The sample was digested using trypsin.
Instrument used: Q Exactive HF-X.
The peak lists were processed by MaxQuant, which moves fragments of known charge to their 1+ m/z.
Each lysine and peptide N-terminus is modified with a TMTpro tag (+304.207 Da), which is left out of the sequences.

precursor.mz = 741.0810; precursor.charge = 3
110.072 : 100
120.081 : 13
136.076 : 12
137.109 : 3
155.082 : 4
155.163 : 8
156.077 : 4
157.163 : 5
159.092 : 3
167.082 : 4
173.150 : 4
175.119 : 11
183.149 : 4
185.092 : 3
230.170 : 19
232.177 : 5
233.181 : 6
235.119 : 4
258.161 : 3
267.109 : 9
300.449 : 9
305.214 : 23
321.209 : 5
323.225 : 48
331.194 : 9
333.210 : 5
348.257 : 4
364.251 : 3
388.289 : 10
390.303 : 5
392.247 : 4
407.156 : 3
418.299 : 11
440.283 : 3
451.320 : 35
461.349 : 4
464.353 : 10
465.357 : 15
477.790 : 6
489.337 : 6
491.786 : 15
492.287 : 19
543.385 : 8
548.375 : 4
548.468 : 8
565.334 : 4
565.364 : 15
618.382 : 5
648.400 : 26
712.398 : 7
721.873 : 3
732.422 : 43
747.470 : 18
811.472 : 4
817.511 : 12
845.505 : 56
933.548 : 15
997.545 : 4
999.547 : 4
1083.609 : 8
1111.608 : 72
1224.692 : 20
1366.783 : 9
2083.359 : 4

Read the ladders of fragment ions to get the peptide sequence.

The precursor ion at m/z 741.0810 carries charge 3+, so its neutral mass is 2220.221 Da.

y ladder, starting at 19.018 for water plus a proton, read from the C-terminus:
y1 451.320: +432.302 = K(+304.21)
y2 565.364: +114.044 = N
y3 712.398: +147.034 = M(+15.99)
y4 811.472: +99.074 = V
y5 997.545: +186.073 = W
From the final y ion to the whole peptide (MH+): 1223.68 = an unassigned stretch

Series: b; read from: N-terminus; start: a proton (1.007):
b1 418.299: +417.292 = L/I with the terminal +304.21
b2 489.337: +71.038 = A
b3 618.382: +129.045 = E
b4 732.422: +114.040 = N
b5 845.505: +113.083 = L/I
b7 1111.608: +266.103 = a gap that could be E + H
b8 1224.692: +113.084 = L/I

Putting the steps together: LAENL<gap 266.103>LWVM(ox)NK. This is not a full sequence. L = Leu or Ile.

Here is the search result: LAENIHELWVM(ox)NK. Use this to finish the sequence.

266.103 Da is HE, whose residues add up to 266.102.
Its calculated mass is 2220.222 Da, and the precursor gives 2220.221.

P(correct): 0.99
Peak annotations:
110.07 imm. H
159.09 imm. W
267.11 internal HE
305.21 cleaved tag
390.30 a1
418.30 b1
451.32 y1
489.34 b2
491.79 b6++
492.29 b6++ iso1
565.36 y2
618.38 b3
648.40 y3-CH4SO
712.40 y3
732.42 b4
747.47 y4-CH4SO
811.47 y4
817.51 a5
845.51 b5
933.55 y5-CH4SO
997.55 y5
1083.61 a7
1111.61 b7
1224.69 b8